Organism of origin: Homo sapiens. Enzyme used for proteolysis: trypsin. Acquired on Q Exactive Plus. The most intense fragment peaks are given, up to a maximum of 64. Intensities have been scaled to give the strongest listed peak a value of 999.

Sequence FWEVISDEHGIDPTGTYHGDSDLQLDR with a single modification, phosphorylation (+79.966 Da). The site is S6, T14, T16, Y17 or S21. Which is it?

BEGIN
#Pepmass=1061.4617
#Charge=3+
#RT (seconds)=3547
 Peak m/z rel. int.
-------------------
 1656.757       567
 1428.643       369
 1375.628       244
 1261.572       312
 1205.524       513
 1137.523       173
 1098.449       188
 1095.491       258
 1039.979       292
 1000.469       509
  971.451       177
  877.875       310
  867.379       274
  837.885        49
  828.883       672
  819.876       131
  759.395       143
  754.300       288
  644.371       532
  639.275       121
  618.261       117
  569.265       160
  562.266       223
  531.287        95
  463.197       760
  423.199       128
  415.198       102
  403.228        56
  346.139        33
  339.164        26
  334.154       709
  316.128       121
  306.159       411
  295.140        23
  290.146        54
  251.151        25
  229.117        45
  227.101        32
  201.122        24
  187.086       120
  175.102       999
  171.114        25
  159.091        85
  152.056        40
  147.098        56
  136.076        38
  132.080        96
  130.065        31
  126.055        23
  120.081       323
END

With the modification on S21 there is a fit to y10^2 at 618.261 and y9 at 1098.449; with it on Y17 there is not. S21, not T16, is consistent with y10^2 at 618.261 and y9 at 1098.449. Localization to S21 is in line with y10^2 at 618.261 and y9 at 1098.449; localization to T14 is not. So it is S21: FWEVISDEHGIDPTGTYHGDS(ph)DLQLDR.

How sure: 99%
Annotation:
mz,ion
120.08,imm. F
136.08,imm. Y
159.09,imm. W
171.11,int(GI)
201.12,int(IS)
229.12,int(EV)
290.15,y2
306.16,a2
316.13,int(WE)
334.15,b2
403.23,y3
415.20,int(WEV)
423.20,int(HGID)
463.20,b3
531.29,y4
562.27,b4
569.27,y10-H3PO4^2
618.26,y10^2
644.37,y5
759.40,y6
828.88,y15-H3PO4^2
877.88,y15^2
971.45,y18-H3PO4^2
1000.47,y9-H3PO4
1039.98,y19-H3PO4^2
1098.45,y9
1137.52,y10-H3PO4
1205.52,y22-H3PO4^2
1428.64,b12
1656.76,y15-H3PO4